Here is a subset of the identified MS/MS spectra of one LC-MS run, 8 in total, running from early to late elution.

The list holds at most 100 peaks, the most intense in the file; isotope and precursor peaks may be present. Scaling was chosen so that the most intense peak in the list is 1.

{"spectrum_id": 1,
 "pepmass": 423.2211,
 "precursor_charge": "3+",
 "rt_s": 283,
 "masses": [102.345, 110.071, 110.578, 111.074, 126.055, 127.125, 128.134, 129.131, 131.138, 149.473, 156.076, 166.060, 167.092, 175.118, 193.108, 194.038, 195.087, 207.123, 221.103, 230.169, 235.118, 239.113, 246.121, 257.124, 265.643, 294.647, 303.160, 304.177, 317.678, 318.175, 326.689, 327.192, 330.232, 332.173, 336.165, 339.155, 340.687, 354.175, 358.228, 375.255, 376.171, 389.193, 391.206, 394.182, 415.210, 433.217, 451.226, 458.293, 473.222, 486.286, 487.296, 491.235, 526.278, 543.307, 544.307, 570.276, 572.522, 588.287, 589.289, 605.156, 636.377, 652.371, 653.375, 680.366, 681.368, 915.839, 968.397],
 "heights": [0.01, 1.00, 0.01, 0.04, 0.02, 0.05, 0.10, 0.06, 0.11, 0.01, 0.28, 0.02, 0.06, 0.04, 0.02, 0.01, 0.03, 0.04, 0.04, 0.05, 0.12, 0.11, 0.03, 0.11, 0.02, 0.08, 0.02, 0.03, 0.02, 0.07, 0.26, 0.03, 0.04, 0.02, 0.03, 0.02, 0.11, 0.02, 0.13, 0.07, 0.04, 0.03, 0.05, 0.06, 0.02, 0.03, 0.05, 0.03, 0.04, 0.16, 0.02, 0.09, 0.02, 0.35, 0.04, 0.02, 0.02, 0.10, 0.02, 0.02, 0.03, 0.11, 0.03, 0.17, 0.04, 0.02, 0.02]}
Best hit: (tmt)-QQGHPPHTH 0.99
Interpreted peaks: imm H at 110.071 | imm H iso1 at 111.074 | reporter at 127.125 | reporter at 128.134 | reporter at 129.131 | reporter at 131.138 | y1 at 156.076 | int. GH-CO at 167.092 | int. GH at 195.087 | int. HP-CO at 207.123 | tag ion at 230.169 | int. HP at 235.118 | y2-H2O at 239.113 | y4++ at 246.121 | y2 at 257.124 | y5++ at 294.647 | a1 at 330.232 | b4-NH3++ at 332.173 | int. PHT at 336.165 | b4++ at 340.687 | y6-H2O++ at 354.175 | b1 at 358.228 | y3-H2O at 376.171 | int. GHPP at 389.193 | y3 at 394.182 | int. PPHT at 433.217 | a2 at 458.293 | y4-H2O at 473.222 | b2 at 486.286 | y4 at 491.235 | b3-NH3 at 526.278 | b3 at 543.307 | b3 iso1 at 544.307 | y5-H2O at 570.276 | y5 at 588.287 | y5 iso1 at 589.289 | a4 at 652.371 | a4 iso1 at 653.375 | b4 at 680.366 | b4 iso1 at 681.368

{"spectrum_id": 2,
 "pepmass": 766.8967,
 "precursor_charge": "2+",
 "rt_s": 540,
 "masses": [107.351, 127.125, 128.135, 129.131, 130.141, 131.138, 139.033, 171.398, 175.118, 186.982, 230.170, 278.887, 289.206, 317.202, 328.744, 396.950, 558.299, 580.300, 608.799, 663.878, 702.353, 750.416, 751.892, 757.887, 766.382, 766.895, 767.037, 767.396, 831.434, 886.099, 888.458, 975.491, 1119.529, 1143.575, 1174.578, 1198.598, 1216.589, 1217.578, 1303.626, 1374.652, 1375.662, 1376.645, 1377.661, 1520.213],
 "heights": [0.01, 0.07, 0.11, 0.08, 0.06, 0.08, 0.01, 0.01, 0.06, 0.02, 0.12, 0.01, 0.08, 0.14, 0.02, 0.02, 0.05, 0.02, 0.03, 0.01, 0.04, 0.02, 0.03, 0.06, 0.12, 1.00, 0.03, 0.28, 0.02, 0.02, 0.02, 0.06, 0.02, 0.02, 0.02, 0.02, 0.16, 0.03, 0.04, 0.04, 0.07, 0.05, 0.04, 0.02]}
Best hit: (tmt)-SPGSSSVGSPASQR 0.99
Interpreted peaks: reporter at 127.125 | reporter at 128.135 | reporter at 129.131 | reporter at 130.141 | reporter at 131.138 | y1 at 175.118 | tag ion at 230.170 | a1 at 289.206 | b1 at 317.202 | b4 at 558.299 | y13++ at 608.799 | y7 at 702.353 | prec-H2O++ at 757.887 | prec++ at 766.895 | prec++ iso1 at 767.396 | b7 at 831.434 | b8 at 888.458 | b9 at 975.491 | y12 at 1119.529 | b11 at 1143.575 | y13-H2O at 1198.598 | y13 at 1216.589

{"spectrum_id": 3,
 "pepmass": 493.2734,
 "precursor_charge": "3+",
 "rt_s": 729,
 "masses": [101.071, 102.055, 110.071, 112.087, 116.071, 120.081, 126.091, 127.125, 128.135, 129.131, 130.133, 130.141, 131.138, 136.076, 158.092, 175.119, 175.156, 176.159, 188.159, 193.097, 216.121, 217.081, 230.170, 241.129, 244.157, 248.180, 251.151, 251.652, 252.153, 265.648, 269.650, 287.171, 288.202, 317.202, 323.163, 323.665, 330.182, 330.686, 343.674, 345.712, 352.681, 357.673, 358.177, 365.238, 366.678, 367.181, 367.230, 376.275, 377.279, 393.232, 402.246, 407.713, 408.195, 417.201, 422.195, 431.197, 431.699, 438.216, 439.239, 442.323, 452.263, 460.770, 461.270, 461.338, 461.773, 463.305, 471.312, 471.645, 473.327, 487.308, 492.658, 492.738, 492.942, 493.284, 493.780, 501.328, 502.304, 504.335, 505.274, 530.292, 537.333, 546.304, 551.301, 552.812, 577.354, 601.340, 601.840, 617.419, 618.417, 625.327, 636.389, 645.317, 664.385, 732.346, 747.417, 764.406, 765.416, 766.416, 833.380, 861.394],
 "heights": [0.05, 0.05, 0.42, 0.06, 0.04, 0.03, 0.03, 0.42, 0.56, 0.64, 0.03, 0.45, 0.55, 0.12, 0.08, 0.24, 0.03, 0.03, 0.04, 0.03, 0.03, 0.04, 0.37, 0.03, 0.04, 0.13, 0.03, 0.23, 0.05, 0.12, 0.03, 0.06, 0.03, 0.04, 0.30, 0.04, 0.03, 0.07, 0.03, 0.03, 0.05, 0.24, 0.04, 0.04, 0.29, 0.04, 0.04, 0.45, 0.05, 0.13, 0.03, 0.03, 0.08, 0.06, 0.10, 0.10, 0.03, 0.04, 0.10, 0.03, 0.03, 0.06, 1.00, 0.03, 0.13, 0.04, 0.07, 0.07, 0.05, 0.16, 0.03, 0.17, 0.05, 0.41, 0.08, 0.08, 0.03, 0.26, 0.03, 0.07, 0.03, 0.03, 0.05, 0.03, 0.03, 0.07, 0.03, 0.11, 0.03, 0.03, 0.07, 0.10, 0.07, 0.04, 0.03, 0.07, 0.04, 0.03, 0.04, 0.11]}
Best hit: (tmt)-YHDSELQK(tmt) 0.99
Interpreted peaks: imm Q at 101.071 | imm E at 102.055 | imm H at 110.071 | reporter at 127.125 | reporter at 128.135 | reporter at 129.131 | reporter at 130.133 | reporter at 130.141 | reporter at 131.138 | imm Y at 136.076 | int. SE at 217.081 | tag ion at 230.170 | y2-NH3++ at 244.157 | b2++ at 265.648 | b3++ at 323.163 | b3++ iso1 at 323.665 | b4-H2O++ at 357.673 | b4-H2O++ iso1 at 358.177 | a1 at 365.238 | b4++ at 366.678 | b4++ iso1 at 367.181 | y1 at 376.275 | y1 iso1 at 377.279 | b1 at 393.232 | b5-H2O++ at 422.195 | b5++ at 431.197 | b5++ iso1 at 431.699 | y2-NH3 at 487.308 | y2 at 504.335 | b2 at 530.292 | y3 at 617.419 | y3 iso1 at 618.417 | b3 at 645.317 | b4 at 732.346 | b5 at 861.394

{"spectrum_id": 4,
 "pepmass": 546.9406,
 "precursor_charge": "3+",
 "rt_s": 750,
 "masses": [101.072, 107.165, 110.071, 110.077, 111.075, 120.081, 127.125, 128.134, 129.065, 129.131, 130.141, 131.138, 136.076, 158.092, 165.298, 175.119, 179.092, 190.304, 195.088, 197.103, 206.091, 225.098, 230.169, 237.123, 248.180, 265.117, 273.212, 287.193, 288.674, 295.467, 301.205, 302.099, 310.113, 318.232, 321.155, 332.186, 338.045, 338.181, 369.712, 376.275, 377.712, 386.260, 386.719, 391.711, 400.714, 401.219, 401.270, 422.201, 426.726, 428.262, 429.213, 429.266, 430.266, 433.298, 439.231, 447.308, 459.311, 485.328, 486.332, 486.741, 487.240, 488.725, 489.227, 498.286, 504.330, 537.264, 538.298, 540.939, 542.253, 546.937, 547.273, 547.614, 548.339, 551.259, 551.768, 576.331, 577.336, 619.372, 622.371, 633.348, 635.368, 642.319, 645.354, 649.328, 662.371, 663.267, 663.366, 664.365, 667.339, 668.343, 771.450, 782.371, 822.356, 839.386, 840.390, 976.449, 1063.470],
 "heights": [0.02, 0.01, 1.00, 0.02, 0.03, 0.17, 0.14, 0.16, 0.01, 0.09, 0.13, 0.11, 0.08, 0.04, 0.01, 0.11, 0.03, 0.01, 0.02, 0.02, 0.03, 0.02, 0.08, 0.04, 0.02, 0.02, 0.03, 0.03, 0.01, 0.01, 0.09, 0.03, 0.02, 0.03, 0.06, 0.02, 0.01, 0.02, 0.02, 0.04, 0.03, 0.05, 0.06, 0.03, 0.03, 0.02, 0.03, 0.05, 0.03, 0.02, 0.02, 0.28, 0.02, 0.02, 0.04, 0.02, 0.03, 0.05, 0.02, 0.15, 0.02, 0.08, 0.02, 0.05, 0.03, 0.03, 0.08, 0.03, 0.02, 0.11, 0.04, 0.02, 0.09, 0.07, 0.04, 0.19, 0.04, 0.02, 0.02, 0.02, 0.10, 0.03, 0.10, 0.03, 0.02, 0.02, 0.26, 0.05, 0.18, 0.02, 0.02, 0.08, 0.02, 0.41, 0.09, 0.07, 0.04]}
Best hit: (tmt)-AQFSHGDEVTYR 0.99
Interpreted peaks: imm Q at 101.072 | imm H at 110.071 | imm H iso1 at 111.075 | imm F at 120.081 | reporter at 127.125 | reporter at 128.134 | reporter at 129.131 | reporter at 130.141 | reporter at 131.138 | imm Y at 136.076 | y1-NH3 at 158.092 | y1 at 175.119 | int. HG at 195.088 | int. SH-CO at 197.103 | int. SH at 225.098 | tag ion at 230.169 | int. TY-CO at 237.123 | int. TY at 265.117 | a1 at 273.212 | b1 at 301.205 | int. GDE at 302.099 | int. HGD at 310.113 | y2-NH3 at 321.155 | y2 at 338.181 | b5-H2O++ at 391.711 | b5++ at 400.714 | b5++ iso1 at 401.219 | a2 at 401.270 | y3-NH3 at 422.201 | b2 at 429.266 | b2 iso1 at 430.266 | y3 at 439.231 | b7++ at 486.741 | b7++ iso1 at 487.240 | y8++ at 488.725 | y8++ iso1 at 489.227 | y4 at 538.298 | prec-H2O+++ at 540.939 | b8-H2O++ at 542.253 | prec+++ at 546.937 | prec+++ iso1 at 547.273 | b8++ at 551.259 | b3 at 576.331 | b3 iso1 at 577.336 | a4 at 635.368 | b10-H2O++ at 642.319 | b4-H2O at 645.354 | y5-H2O at 649.328 | b4 at 663.366 | b4 iso1 at 664.365 | y5 at 667.339 | y5 iso1 at 668.343 | y6 at 782.371 | y7-NH3 at 822.356 | y7 at 839.386 | y7 iso1 at 840.390 | y8 at 976.449 | y9 at 1063.470

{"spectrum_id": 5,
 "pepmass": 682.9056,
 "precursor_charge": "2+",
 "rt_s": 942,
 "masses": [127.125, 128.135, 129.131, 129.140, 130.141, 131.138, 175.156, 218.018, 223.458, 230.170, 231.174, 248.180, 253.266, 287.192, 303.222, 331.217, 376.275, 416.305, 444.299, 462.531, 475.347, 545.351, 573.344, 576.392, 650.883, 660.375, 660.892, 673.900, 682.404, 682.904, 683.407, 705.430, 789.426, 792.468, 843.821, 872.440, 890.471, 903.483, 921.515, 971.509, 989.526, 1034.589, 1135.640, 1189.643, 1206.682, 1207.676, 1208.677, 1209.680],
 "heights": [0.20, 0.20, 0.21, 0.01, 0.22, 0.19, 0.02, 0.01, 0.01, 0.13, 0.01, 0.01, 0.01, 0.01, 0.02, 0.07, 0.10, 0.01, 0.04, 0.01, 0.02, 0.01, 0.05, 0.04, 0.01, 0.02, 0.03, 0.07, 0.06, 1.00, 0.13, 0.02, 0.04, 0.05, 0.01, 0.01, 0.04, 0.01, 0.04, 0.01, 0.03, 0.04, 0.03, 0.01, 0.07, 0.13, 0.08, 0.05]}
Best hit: (tmt)-TIESETVK(tmt) 0.99
Interpreted peaks: reporter at 127.125 | reporter at 128.135 | reporter at 129.131 | reporter at 129.140 | reporter at 130.141 | reporter at 131.138 | tag ion at 230.170 | tag ion iso1 at 231.174 | a1 at 303.222 | b1 at 331.217 | y1 at 376.275 | a2 at 416.305 | b2 at 444.299 | y2 at 475.347 | a3 at 545.351 | b3 at 573.344 | y3 at 576.392 | b4 at 660.375 | prec-H2O++ at 673.900 | prec++ at 682.904 | prec++ iso1 at 683.407 | y4 at 705.430 | b5 at 789.426 | y5 at 792.468 | b6-H2O at 872.440 | b6 at 890.471 | y6-H2O at 903.483 | y6 at 921.515 | b7-H2O at 971.509 | b7 at 989.526 | y7 at 1034.589

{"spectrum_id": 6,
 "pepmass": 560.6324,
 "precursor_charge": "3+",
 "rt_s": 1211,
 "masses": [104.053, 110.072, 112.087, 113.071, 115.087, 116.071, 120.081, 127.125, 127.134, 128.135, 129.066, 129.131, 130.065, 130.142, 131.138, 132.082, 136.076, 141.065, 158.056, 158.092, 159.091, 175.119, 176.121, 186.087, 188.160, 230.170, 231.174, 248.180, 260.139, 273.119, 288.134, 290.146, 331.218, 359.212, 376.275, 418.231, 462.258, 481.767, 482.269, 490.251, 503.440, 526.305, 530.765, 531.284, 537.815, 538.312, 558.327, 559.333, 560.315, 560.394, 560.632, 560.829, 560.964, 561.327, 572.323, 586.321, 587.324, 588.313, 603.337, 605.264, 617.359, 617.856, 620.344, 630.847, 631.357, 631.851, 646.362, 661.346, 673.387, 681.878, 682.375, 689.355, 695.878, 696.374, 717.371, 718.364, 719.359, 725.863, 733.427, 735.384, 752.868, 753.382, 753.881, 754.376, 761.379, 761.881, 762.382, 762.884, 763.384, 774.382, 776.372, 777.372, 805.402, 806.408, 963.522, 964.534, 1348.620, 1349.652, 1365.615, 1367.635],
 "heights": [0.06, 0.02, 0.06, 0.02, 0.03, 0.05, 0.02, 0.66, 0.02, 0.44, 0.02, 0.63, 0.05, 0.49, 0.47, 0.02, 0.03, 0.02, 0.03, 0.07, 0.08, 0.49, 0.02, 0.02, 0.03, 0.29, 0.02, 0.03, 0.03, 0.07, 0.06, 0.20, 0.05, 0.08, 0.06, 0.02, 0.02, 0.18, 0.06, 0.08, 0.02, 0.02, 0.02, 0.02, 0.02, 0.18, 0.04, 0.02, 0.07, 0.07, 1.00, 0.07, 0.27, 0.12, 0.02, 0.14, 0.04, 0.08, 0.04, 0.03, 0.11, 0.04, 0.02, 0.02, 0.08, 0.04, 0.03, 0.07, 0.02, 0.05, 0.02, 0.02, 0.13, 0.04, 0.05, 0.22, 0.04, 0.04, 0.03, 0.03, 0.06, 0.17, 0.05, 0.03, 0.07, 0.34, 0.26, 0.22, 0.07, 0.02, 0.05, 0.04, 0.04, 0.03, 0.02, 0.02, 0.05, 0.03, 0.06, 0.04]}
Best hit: (tmt)-EMIDK(tmt)WEDR 0.99
Interpreted peaks: imm M at 104.053 | imm R-NH3 at 112.087 | reporter at 127.125 | reporter at 127.134 | reporter at 128.135 | reporter at 129.131 | reporter at 130.142 | reporter at 131.138 | y1-NH3 at 158.092 | imm W at 159.091 | y1 at 175.119 | y1 iso1 at 176.121 | tag ion at 230.170 | tag ion iso1 at 231.174 | y2-NH3 at 273.119 | y2 at 290.146 | a1 at 331.218 | b1 at 359.212 | a2 at 462.258 | y5++ at 481.767 | y5++ iso1 at 482.269 | b2 at 490.251 | y6-NH3++ at 530.765 | b5++ at 538.312 | prec+++ at 560.632 | prec+++ iso1 at 560.964 | b3 at 603.337 | y4 at 605.264 | b6++ at 631.357 | y8++ at 661.346 | int. K(tmt)WE at 673.387 | b7++ at 695.878 | b7++ iso1 at 696.374 | b4 at 718.364 | b8++ at 753.382 | b8++ iso1 at 753.881

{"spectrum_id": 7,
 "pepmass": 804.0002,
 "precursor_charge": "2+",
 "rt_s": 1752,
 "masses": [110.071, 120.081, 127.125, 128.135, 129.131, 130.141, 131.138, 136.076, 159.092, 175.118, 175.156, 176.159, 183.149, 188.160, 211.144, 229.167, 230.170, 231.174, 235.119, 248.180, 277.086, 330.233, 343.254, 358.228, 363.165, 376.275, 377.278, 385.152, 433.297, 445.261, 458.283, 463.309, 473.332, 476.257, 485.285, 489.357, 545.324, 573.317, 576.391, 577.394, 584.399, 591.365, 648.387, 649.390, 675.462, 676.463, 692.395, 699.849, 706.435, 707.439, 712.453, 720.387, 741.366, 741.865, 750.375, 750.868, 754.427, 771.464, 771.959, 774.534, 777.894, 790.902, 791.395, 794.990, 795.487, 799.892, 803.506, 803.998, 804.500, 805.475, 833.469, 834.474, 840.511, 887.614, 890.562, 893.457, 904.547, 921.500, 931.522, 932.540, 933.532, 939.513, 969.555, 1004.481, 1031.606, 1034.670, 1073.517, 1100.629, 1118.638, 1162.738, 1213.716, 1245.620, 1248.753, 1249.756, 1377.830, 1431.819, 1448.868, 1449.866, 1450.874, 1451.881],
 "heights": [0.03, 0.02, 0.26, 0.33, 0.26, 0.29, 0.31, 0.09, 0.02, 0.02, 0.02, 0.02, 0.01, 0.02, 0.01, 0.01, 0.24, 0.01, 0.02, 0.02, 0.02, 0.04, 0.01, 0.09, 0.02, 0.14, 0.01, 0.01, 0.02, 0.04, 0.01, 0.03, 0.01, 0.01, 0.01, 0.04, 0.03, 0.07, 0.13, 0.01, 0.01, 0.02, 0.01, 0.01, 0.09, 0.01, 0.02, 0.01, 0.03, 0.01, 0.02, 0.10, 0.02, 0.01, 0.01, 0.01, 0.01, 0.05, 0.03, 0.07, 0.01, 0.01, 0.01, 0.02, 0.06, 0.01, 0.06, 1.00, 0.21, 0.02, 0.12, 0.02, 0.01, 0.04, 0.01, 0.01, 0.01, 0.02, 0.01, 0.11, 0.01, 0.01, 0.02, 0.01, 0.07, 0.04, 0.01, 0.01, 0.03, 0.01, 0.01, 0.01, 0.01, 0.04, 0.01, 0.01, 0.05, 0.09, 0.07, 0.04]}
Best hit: (tmt)-QSQFLVVSLK(tmt) 0.99
Interpreted peaks: imm F at 120.081 | reporter at 127.125 | reporter at 128.135 | reporter at 129.131 | reporter at 130.141 | reporter at 131.138 | tag ion at 230.170 | tag ion iso1 at 231.174 | a1 at 330.233 | b1 at 358.228 | int. SQF at 363.165 | y1 at 376.275 | y1 iso1 at 377.278 | b2 at 445.261 | y2 at 489.357 | a3 at 545.324 | b3 at 573.317 | y3 at 576.391 | y3 iso1 at 577.394 | y4 at 675.462 | y4 iso1 at 676.463 | a4 at 692.395 | b4 at 720.387 | y5 at 774.534 | prec-H2O++ at 794.990 | prec-NH3++ at 795.487 | prec++ at 803.998 | prec++ iso1 at 804.500 | a5 at 805.475 | b5 at 833.469 | b5 iso1 at 834.474 | y6 at 887.614 | a6 at 904.547 | b6 at 932.540 | b7 at 1031.606 | y7 at 1034.670 | b8-H2O at 1100.629 | b8 at 1118.638 | y8 at 1162.738 | b9-H2O at 1213.716 | y9 at 1249.756
Probable second peptide in the scan: (tmt)-LQLQQEM(ox)ELLNAYQSK(tmt)/3 at m/z 804.11, with y2 at 463.309 | b3 at 584.399 | y3 at 591.365 | b4 at 712.453 | y4 at 754.427 | b5 at 840.511 | y6 at 939.513 | b6 at 969.555

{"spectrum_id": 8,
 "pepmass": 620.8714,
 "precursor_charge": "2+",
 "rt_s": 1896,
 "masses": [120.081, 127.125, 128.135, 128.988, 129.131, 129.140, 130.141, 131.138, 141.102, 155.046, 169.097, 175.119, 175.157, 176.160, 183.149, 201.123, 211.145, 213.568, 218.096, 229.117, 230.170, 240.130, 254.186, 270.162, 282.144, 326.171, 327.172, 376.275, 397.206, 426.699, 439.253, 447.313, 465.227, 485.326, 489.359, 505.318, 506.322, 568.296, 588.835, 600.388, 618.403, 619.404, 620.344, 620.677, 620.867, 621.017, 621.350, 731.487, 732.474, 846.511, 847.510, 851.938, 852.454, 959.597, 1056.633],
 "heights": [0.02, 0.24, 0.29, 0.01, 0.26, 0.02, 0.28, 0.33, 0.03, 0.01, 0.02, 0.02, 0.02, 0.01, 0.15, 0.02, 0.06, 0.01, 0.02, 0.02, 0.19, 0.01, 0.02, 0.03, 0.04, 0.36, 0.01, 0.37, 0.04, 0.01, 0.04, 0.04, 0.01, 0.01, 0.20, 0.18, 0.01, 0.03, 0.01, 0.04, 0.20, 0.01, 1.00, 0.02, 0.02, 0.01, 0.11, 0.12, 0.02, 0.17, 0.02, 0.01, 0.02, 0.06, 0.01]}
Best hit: (ac)-AAPLDLELK(tmt) 0.99
Interpreted peaks: reporter at 127.125 | reporter at 128.135 | reporter at 129.131 | reporter at 129.140 | reporter at 130.141 | reporter at 131.138 | int. AP-CO at 141.102 | int. AP at 169.097 | int. PL-CO at 183.149 | int. LD-CO at 201.123 | int. PL at 211.145 | int. LD at 229.117 | tag ion at 230.170 | b3 at 282.144 | int. PLD at 326.171 | int. PLD iso1 at 327.172 | y1 at 376.275 | int. APLD at 397.206 | int. PLDL at 439.253 | y2 at 489.359 | int. PLDLE at 568.296 | y3-H2O at 600.388 | y3 at 618.403 | y3 iso1 at 619.404 | prec++ at 620.867 | y4 at 731.487 | y5 at 846.511 | y5 iso1 at 847.510 | y6 at 959.597

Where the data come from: Material from Gallus gallus was analysed. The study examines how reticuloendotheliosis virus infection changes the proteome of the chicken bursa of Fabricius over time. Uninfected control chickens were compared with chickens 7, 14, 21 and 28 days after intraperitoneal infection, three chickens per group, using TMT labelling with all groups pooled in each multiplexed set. Sample details: strain: specific-pathogen-free chicken; material: bursa of Fabricius; fraction: 5. Protein cleavage by trypsin. The spectra come from Q Exactive Plus, and fragmentation was by HCD.